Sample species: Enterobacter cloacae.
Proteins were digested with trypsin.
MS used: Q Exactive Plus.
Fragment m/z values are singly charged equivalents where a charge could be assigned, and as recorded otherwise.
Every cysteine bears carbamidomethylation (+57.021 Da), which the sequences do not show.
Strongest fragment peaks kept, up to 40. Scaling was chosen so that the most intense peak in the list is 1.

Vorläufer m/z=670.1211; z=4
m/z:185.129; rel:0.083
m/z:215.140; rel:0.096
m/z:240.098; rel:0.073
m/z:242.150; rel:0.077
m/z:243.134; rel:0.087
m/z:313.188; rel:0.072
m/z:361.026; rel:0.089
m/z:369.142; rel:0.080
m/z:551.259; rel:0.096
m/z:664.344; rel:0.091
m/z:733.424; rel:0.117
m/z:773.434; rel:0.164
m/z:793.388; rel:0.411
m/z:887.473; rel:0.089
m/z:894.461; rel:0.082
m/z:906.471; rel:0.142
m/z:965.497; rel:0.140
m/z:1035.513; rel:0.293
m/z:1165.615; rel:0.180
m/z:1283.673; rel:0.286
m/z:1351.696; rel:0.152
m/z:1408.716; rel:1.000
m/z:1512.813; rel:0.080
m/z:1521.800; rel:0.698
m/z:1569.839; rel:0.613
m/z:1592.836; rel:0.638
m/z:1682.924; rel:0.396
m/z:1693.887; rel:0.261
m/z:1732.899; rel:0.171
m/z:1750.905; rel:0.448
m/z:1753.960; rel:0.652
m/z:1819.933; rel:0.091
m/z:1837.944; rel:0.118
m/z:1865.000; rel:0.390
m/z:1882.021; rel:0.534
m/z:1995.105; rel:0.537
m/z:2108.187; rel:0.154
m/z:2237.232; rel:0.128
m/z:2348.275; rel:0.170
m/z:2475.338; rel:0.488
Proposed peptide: ALQQEIIQALGTKPAIDANEEIRR (0.99)
Modified residues: none
Monoisotopic mass: 2676.4559 Da
Share of listed intensity explained: 50%
Protein: NH(3)-dependent NAD(+) synthetase (nadE, A0A7H8ULC2)
Species: Enterobacter cloacae
Residues whose order the peaks leave open: A1-L2, T12-K13, P14-D17, A18-R24
Ion assignments: y16 at 1753.960, y14 at 1569.839, y18 at 1995.105, y17 at 1882.021, y22-H2O at 2475.338, y15 at 1682.924, y17-NH3 at 1865.000, y11 at 1283.673, b22-NH3 2+ at 1165.615, y21-NH3 at 2348.275, b15-NH3 2+ at 773.434, y19 at 2108.187, y20 at 2237.232, internal-EI-CO at 215.140, y7 at 887.473, internal-EI at 243.134, b2 at 185.129, y13 at 1512.813, internal-LQ at 242.150, b3 at 313.188